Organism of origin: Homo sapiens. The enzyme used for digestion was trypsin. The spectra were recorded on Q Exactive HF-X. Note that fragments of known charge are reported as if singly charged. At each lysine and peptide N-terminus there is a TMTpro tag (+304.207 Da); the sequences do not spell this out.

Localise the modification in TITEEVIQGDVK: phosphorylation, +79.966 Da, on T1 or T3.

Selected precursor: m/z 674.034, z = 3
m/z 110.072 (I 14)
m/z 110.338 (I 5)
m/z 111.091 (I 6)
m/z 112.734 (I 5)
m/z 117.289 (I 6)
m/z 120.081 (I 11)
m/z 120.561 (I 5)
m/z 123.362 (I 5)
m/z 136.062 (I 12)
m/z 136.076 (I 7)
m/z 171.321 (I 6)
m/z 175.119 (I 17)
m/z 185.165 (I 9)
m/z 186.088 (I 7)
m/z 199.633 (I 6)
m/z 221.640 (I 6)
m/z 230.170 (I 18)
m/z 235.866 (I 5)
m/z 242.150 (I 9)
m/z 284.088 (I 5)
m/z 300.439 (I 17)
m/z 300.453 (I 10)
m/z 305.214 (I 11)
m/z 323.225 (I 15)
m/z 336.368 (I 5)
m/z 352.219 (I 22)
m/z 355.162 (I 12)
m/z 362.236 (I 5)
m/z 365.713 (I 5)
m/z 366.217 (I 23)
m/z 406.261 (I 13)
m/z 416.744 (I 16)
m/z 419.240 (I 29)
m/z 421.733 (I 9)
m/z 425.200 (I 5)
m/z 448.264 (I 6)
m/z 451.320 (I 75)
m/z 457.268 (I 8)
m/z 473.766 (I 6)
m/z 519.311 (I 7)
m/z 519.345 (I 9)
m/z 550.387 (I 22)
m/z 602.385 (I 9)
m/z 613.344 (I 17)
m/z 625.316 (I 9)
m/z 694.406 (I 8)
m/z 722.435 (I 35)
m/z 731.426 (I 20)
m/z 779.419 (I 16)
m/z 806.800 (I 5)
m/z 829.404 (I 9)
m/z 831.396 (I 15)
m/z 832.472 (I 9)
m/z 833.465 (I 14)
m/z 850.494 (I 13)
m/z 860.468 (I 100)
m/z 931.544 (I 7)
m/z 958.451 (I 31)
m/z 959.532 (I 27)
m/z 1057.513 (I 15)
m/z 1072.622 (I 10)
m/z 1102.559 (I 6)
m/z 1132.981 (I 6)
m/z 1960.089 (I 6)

The modification is placed on T3, which gives TIT[+79.9663]EEVIQGDVK. The assignment to T3 agrees with b1 at 406.261 and b2 at 519.345, while the assignment to T1 does not.

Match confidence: 99%
Annotation: int. QG (186.088), int. IQ (242.150), whole tag (305.214), b1 (406.261), y5-H2O++ (416.744), y1 (451.320), b2 (519.345), y2 (550.387), b3-H3PO4 (602.385), y4 (722.435), b4-H3PO4 (731.426), b4 (829.404), y5-NH3 (833.465), y5 (850.494), b5-H3PO4 (860.468), b5 (958.451), b6-H3PO4 (959.532), b6 (1057.513), b7-H3PO4 (1072.622)